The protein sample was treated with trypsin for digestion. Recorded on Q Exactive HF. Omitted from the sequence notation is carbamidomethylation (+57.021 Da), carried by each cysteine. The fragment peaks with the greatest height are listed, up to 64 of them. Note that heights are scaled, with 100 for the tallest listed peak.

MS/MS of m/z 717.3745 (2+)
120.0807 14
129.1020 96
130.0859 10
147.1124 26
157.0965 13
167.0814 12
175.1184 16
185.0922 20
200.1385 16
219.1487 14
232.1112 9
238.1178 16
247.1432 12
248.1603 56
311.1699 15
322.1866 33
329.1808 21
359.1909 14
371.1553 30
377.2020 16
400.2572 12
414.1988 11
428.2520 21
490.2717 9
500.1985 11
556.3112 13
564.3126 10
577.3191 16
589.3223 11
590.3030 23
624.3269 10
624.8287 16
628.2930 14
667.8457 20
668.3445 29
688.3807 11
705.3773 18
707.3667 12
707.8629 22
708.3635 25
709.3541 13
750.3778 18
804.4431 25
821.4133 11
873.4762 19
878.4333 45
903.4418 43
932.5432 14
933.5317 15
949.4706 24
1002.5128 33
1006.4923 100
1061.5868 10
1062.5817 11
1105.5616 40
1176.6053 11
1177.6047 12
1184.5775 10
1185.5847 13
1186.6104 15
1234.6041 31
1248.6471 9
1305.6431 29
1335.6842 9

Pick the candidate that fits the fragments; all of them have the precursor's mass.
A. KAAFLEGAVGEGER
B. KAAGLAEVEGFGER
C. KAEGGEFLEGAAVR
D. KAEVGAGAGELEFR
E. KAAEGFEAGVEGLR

KAEVGAGAGELEFR (D). Tally of matched b and y ions: 4 for A, 4 for B, 6 for C, 15 for D and 4 for E.

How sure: 0.99
Explained peaks:
| m/z | ion |
|---|---|
| 120.0807 | immonium F |
| 175.1184 | y1 |
| 200.1385 | b2 |
| 311.1699 | b3-H2O |
| 322.1866 | y2 |
| 329.1808 | b3 |
| 400.2572 | a4 |
| 428.2520 | b4 |
| 556.3112 | b6 |
| 564.3126 | y4 |
| 708.3635 | parent-H2O^2+ |
| 750.3778 | y6 |
| 821.4133 | y7 |
| 878.4333 | y8 |
| 949.4706 | y9 |
| 1006.4923 | y10 |
| 1105.5616 | y11 |
| 1234.6041 | y12 |
| 1305.6431 | y13 |